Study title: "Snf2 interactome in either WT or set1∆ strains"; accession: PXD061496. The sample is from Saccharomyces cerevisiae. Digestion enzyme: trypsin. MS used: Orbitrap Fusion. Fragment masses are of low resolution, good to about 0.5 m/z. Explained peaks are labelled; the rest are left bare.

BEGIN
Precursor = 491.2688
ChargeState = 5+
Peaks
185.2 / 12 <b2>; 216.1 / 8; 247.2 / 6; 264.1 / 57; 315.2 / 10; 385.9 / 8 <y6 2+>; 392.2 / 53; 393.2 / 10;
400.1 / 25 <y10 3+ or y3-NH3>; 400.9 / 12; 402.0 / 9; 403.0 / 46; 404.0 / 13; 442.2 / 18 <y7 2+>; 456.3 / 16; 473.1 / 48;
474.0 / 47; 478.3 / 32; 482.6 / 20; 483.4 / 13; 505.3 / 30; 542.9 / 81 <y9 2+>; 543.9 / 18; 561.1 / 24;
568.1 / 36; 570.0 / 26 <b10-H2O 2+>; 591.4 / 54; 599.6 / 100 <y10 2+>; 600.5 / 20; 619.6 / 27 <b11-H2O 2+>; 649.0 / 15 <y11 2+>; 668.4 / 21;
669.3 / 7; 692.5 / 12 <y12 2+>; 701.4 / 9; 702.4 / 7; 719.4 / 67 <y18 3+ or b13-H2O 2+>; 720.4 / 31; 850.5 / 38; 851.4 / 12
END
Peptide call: IALQDKE[+57.0215]ITSVLSNLHESNKR
Certainty: 0.20
Competing matches: IALQD[+57.0215]KEITSVLSNLHESNKR (confidence 0.05); IALQDK[+57.0215]EITSVLSNLHESNKR (confidence 0.05); other (confidence 0.70)
The fragments leave the site open.
Observed mass: 2451.308 Da